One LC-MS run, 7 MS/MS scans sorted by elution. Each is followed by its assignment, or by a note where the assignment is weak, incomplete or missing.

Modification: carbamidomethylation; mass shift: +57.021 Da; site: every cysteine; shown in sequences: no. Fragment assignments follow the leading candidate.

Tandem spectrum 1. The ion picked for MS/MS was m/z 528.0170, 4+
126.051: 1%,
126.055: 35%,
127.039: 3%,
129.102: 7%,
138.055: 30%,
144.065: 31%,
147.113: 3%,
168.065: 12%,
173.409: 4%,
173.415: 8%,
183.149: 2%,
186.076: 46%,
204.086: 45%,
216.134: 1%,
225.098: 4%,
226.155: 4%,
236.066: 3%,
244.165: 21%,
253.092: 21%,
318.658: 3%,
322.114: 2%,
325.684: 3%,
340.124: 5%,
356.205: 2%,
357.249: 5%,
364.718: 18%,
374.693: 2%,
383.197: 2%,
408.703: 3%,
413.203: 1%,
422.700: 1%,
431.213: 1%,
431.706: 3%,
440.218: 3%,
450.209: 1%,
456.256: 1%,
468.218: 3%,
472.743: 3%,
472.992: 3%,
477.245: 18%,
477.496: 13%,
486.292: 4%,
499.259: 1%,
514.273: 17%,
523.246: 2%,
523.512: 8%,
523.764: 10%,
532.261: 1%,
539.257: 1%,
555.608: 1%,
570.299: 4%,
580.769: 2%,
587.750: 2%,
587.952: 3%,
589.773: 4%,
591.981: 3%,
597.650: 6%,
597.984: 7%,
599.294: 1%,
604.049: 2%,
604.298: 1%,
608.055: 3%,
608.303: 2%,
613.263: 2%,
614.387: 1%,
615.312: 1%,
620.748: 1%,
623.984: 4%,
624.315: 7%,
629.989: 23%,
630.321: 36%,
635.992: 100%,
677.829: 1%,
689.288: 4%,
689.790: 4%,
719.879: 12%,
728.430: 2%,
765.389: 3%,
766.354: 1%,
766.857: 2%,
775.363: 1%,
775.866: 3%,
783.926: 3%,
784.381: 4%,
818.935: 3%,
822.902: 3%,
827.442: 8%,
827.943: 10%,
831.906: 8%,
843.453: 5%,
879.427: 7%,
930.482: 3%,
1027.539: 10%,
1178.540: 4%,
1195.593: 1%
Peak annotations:
m/z 635.992: Y0^3
m/z 186.076: HexNAc-H2O
m/z 204.086: HexNAc
m/z 144.065: HexNAc fragment
m/z 138.055: HexNAc fragment
m/z 253.092: b2
m/z 244.165: y2
m/z 477.245: Y0^4
m/z 364.718: y6^2
m/z 514.273: y9^2
m/z 477.496: Y0^4 iso1
m/z 719.879: y13^2
m/z 168.065: HexNAc-2H2O
m/z 1027.539: y9
m/z 827.943: y15^2 iso1
m/z 827.442: y15^2
m/z 831.906: b15^2
m/z 597.984: y16^3 iso1
m/z 129.102: y1-18
m/z 879.427: b8
m/z 597.650: y16^3
m/z 843.453: y7
m/z 340.124: b3
m/z 357.249: y3
m/z 486.292: y4
m/z 226.155: y2-18
m/z 1178.540: b11
m/z 589.773: b11^2
m/z 225.098: a2
m/z 431.706: b8-17^2
m/z 468.218: b4
m/z 822.902: b15-18^2
m/z 818.935: y15-17^2
m/z 765.389: b7
m/z 783.926: y14^2
m/z 930.482: y8
m/z 147.113: y1
m/z 440.218: b8^2
m/z 766.857: b14-17^2
m/z 580.769: b11-18^2
m/z 356.205: y6-17^2
m/z 728.430: y6
m/z 322.114: b3-18
m/z 383.197: b7^2
m/z 775.363: b14^2
m/z 216.134: internal-SK
m/z 431.213: b8-18^2
m/z 532.261: b10^2
m/z 766.354: b14-18^2
m/z 614.387: y5
m/z 450.209: b4-18
Top hit: DHSKPISNPSDNKELPK, carrying O-linked sugar of composition HexNAc1 (+203.079 Da) at an undetermined site [high, 90%]
Observed mass: 2108.039 Da

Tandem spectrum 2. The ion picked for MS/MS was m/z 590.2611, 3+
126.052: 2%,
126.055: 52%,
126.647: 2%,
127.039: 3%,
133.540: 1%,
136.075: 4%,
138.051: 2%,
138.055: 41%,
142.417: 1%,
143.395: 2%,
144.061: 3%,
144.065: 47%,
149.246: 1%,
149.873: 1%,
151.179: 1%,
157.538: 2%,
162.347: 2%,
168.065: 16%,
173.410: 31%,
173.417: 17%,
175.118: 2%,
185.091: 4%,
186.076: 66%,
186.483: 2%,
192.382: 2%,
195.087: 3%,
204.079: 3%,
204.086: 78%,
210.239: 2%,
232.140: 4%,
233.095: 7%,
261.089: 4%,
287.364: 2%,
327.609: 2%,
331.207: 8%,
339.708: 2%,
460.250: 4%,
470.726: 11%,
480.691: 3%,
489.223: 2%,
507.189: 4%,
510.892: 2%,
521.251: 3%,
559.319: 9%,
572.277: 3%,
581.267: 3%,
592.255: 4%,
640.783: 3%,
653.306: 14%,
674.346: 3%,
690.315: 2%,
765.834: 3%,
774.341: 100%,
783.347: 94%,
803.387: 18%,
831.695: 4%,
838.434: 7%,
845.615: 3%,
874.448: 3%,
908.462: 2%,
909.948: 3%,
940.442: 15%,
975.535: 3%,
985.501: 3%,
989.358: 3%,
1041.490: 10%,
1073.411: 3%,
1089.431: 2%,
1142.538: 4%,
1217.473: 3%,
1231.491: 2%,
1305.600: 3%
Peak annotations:
m/z 783.347: Y0^2
m/z 204.086: HexNAc
m/z 186.076: HexNAc-H2O
m/z 144.065: HexNAc fragment
m/z 138.055: HexNAc fragment
m/z 803.387: y7
m/z 168.065: HexNAc-2H2O
m/z 940.442: y8
m/z 653.306: y11^2
m/z 470.726: y8^2
m/z 1041.490: y9
m/z 559.319: y5
m/z 331.207: y3
m/z 233.095: a2
m/z 460.250: y4
m/z 507.189: b4-18
m/z 261.089: b2
m/z 1142.538: y10
m/z 136.075: imm Y
m/z 232.140: y2
m/z 1217.473: b10-18
m/z 674.346: y6
m/z 1305.600: y11
m/z 521.251: y9^2
m/z 989.358: b8-18
m/z 175.118: y1
Top hit: EMYTTHEDVEVGR plus O-linked sugar of composition HexNAc1 (+203.079 Da), site not determined [high, 90%]
Observed mass: 1767.761 Da

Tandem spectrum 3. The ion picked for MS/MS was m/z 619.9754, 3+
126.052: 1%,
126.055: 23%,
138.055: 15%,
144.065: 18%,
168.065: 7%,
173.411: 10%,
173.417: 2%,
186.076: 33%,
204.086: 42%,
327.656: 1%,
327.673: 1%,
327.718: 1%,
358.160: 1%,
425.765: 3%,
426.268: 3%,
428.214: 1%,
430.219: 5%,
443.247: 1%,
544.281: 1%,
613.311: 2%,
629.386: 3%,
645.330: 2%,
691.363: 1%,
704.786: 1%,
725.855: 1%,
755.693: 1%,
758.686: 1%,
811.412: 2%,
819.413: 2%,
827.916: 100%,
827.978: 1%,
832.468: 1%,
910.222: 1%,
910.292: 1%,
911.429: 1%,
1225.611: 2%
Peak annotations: none
Top hit: no reliable match
Observed mass: 1856.904 Da

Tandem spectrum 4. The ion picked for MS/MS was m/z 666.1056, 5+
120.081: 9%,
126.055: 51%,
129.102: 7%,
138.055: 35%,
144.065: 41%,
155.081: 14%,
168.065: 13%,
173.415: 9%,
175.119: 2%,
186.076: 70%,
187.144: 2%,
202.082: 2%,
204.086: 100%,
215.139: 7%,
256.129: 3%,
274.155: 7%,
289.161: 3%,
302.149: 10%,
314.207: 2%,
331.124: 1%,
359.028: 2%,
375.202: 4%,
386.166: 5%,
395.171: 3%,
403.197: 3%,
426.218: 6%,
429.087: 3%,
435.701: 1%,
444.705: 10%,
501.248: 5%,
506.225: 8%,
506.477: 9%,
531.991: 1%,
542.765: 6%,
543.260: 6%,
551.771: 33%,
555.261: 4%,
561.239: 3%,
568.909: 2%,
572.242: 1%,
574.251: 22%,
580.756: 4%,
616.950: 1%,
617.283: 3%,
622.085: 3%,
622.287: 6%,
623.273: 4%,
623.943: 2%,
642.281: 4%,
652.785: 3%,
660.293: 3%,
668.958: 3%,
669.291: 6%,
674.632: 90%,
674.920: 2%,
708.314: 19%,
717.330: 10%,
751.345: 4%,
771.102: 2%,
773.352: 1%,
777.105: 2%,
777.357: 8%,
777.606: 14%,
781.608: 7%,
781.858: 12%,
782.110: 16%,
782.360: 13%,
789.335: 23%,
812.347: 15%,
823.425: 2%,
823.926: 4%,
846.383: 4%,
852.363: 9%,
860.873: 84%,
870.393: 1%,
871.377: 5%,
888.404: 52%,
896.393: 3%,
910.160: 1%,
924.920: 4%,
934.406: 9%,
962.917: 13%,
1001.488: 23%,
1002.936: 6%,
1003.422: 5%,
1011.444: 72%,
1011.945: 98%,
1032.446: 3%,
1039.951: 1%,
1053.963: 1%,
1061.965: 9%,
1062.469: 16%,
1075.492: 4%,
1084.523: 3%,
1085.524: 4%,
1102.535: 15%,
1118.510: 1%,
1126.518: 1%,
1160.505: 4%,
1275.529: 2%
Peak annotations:
m/z 204.086: HexNAc
m/z 1011.945: y17^2 iso1
m/z 674.632: y17^3
m/z 860.873: y14^2
m/z 1011.444: y17^2
m/z 186.076: HexNAc-H2O
m/z 888.404: b8
m/z 144.065: HexNAc fragment
m/z 138.055: HexNAc fragment
m/z 551.771: b10^2
m/z 789.335: b7
m/z 1001.488: b9
m/z 574.251: y14^3
m/z 708.314: y18^3
m/z 782.110: Y0^4 iso2
m/z 1062.469: y18^2 iso1
m/z 1102.535: b10
m/z 812.347: y13^2
m/z 155.081: internal-PG
m/z 962.917: y16^2
m/z 782.360: Y0^4 iso3
m/z 168.065: HexNAc-2H2O
m/z 781.858: Y0^4 iso1
m/z 444.705: b8^2
m/z 302.149: internal-PGF
m/z 1061.965: y18^2
m/z 852.363: y14-17^2
m/z 120.081: imm F
m/z 934.406: y15^2
m/z 215.139: internal-IT
m/z 781.608: Y0^4
m/z 426.218: y3
m/z 1002.936: y17-17^2
m/z 543.260: b10-17^2
m/z 542.765: b10-18^2
m/z 501.248: b9^2
m/z 871.377: b8-17
m/z 386.166: b7-18^2
m/z 642.281: y16^3
m/z 1160.505: y9
m/z 623.273: y15^3
m/z 555.261: y4
m/z 846.383: y6
m/z 1085.524: b10-18 iso1
m/z 580.756: y9^2
m/z 256.129: internal-TPG
m/z 1084.523: b10-18
m/z 395.171: b7^2
m/z 403.197: internal-TPGF
m/z 1032.446: y8
m/z 561.239: internal-PPNHD
m/z 660.293: b6
m/z 289.161: y2
m/z 187.144: internal-IT-28
m/z 1275.529: y10
m/z 175.119: y1
m/z 202.082: internal-SN
m/z 314.207: internal-VIT
m/z 331.124: internal-SNE
m/z 572.242: y9-17^2
m/z 870.393: b8-18
m/z 1118.510: y19^2
m/z 435.701: b8-18^2
Top hit: KSNENSEVITPGFPPNHDQGEQYEHNR, carrying O-linked sugar of composition HexNAc1 (+203.079 Da) at an undetermined site [high, 90%]
Observed mass: 3325.492 Da

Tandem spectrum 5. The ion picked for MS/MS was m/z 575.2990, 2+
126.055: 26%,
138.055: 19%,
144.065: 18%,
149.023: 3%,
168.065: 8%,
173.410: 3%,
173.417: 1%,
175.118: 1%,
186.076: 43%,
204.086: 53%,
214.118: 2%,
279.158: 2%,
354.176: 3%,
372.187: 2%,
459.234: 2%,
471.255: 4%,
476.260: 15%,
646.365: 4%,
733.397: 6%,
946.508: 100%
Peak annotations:
m/z 946.508: Y0
m/z 204.086: HexNAc
m/z 186.076: HexNAc-H2O
m/z 138.055: HexNAc fragment
m/z 144.065: HexNAc fragment
m/z 476.260: y4
m/z 168.065: HexNAc-2H2O
m/z 733.397: y7
m/z 646.365: y6
m/z 471.255: b6
m/z 354.176: b5-18
m/z 459.234: y4-17
m/z 214.118: b3
m/z 372.187: b5
m/z 175.118: y1
Top hit: GGVS[Glycan:O-HexNAc1]AVPGFR [high, 90%]
Chemical formula: C50H80N14O17
Precursor mass error: +0.7 ppm
Share of listed intensity explained: 89%
Protein: Collagen alpha-2(IV) chain (COL4A2, P08572)
Observed mass: 1148.583 Da

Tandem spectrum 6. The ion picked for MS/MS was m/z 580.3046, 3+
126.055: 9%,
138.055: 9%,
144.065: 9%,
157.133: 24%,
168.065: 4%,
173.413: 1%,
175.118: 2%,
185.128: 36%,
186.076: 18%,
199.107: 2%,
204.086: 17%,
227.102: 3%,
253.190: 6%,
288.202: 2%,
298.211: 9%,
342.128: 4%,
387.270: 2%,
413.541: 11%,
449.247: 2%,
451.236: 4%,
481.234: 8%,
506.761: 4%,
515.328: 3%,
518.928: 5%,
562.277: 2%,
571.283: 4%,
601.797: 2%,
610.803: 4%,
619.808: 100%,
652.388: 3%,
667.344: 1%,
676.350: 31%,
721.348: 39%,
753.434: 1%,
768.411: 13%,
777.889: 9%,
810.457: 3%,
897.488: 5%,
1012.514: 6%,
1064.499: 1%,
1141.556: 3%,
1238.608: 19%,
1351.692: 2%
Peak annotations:
m/z 619.808: y11^2
m/z 185.128: b2
m/z 676.350: y12^2
m/z 157.133: a2
m/z 1238.608: y11
m/z 186.076: HexNAc-H2O
m/z 204.086: HexNAc
m/z 768.411: Y0^2
m/z 413.541: y11^3
m/z 138.055: HexNAc fragment
m/z 298.211: b3
m/z 144.065: HexNAc fragment
m/z 1012.514: y9
m/z 897.488: y8
m/z 610.803: y11-18^2
m/z 342.128: internal-PED
m/z 451.236: y12^3
m/z 571.283: y10^2
m/z 506.761: y9^2
m/z 168.065: HexNAc-2H2O
m/z 652.388: y5
m/z 227.102: internal-PE
m/z 515.328: y4
m/z 810.457: y7
m/z 1141.556: y10
m/z 199.107: internal-PE-28
m/z 175.118: y1
m/z 449.247: y8^2
m/z 1351.692: y12
m/z 562.277: y10-18^2
m/z 387.270: y3
m/z 288.202: y2
m/z 753.434: y6
m/z 667.344: y12-18^2
Top hit: ALLPEDSGTHQVLR, carrying O-linked sugar of composition HexNAc1 (+203.079 Da) at an undetermined site [high, 90%]
Observed mass: 1737.892 Da

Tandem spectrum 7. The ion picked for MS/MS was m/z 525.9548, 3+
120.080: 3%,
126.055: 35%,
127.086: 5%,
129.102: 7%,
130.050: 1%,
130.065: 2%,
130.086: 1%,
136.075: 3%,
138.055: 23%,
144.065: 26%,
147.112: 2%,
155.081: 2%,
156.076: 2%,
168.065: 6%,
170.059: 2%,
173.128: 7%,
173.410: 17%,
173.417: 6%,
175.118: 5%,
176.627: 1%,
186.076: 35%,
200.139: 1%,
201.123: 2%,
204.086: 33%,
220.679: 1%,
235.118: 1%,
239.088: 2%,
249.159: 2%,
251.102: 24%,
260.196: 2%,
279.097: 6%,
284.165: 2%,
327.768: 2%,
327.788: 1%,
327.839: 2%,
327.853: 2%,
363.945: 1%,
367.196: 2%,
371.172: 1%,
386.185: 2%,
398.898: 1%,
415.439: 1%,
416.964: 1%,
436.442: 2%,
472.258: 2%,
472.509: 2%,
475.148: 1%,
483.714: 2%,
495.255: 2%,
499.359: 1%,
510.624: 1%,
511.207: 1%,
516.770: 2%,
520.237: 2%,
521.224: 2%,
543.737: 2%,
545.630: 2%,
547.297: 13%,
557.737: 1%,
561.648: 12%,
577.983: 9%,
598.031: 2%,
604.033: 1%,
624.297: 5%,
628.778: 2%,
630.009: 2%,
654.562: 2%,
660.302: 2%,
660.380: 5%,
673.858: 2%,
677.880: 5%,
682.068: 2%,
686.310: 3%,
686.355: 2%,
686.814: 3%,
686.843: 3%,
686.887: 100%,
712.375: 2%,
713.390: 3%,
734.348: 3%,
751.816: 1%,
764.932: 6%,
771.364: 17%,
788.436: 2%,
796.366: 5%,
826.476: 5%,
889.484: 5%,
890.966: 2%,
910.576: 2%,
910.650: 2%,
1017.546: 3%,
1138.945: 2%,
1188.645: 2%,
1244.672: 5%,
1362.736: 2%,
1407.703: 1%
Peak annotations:
m/z 686.887: Y0^2
m/z 186.076: HexNAc-H2O
m/z 204.086: HexNAc
m/z 144.065: HexNAc fragment
m/z 138.055: HexNAc fragment
m/z 547.297: y4
m/z 168.065: HexNAc-2H2O
m/z 1244.672: y11
m/z 660.380: y5
m/z 175.118: y1
m/z 826.476: b8
m/z 889.484: y7
m/z 1017.546: y8
m/z 120.080: imm F
m/z 713.390: b7
m/z 788.436: y6
m/z 284.165: b6-18^2
Top hit: KGGIQT[Glycan:O-HexNAc1]QLPFQR [high, 90%]
Chemical formula: C69H114N20O22
Precursor mass error: +0.6 ppm
Share of listed intensity explained: 49%
Protein: Anosmin-1 (ANOS1, P23352)
Observed mass: 1574.843 Da

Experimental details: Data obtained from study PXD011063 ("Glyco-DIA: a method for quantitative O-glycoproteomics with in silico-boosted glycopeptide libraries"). Organism: Homo sapiens. Serum digested with trypsin after RapiGest, reduction and alkylation; C18 cleanup; neuraminidase desialylation; Jacalin lectin weak affinity chromatography for T/Tn glycopeptides; high-pH fractionation; Orbitrap Fusion HCD DDA. Conditions of this sample: material: cells; extract: tryptic digest, VVA lectin enrichment (Tn glycopeptides). Digestion of the proteins employed trypsin. The instrument was Orbitrap Fusion, and the fragmentation method was HCD.